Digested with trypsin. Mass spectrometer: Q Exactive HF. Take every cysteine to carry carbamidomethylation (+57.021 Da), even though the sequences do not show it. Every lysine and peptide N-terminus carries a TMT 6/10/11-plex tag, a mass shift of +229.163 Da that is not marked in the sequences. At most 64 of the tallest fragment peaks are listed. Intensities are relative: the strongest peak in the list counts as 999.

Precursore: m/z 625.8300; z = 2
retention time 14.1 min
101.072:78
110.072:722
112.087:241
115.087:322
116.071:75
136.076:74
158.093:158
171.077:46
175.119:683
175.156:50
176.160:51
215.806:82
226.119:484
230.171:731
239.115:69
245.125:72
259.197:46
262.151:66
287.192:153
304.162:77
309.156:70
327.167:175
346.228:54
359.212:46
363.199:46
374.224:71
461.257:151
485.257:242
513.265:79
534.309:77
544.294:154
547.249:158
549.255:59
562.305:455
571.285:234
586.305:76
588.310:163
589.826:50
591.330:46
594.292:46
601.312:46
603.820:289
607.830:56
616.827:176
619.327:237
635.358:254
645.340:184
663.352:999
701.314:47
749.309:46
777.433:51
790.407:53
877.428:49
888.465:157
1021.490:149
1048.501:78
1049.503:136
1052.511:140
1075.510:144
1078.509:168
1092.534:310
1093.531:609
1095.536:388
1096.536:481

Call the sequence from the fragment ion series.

A precursor at m/z 625.8300 with charge 2+ means a neutral mass of 1249.645 Da.

The y-ion series, read from the C-terminus, with a start of 19.018 (water plus a proton):
y1 175.119: +156.101 = R
y2 262.151: +87.032 = S
y3 363.199: +101.048 = T
y5 588.310: +225.111 = tentatively P + Q, order unknown
y7 790.407: +202.097 = tentatively A + M, or T + T, order unknown
From the last y ion to the whole peptide (MH+): 460.25 = tentatively A + C(+57.02), after taking off the terminal +229.16, order unknown

The b ladder begins at 1.007 (a proton) and is read from the N-terminus:
b1 287.192: +286.185 = G with the terminal +229.16
b2 374.224: +87.032 = S
b3 461.257: +87.033 = S
b4 562.305: +101.048 = T
b5 663.352: +101.047 = T
b7 888.465: +225.113 = tentatively P + Q, order unknown
Taking water and the last b ion from MH+ leaves 344.18 = an unresolved gap

From these steps alone: GSSTT<gap 225.113>TSR.

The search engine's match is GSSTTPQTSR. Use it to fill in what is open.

225.113 = PQ (calculated 225.111)
Total: 1249.647 Da calculated, 1249.645 Da from the precursor.

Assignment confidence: confident
Marked peaks: y1 = 175.119, y2 = 262.151, y3 = 363.199, y5 = 588.310, y7 = 790.407, b1 = 287.192, b2 = 374.224, b3 = 461.257, b4 = 562.305, b5 = 663.352, b7 = 888.465, y1-NH3 = 158.093, y2-NH3 = 245.125, y5-NH3 = 571.285, b4-H2O = 544.294, b5-H2O = 645.340, a1 = 259.197, a2 = 346.228, a4 = 534.309, a5 = 635.358, p-H2O++ = 616.827, internal-TPQ-H2O = 309.156, internal-TPQ = 327.167, imm(Q) = 101.072, imm(R-NH3) = 112.087, cleaved tag = 230.171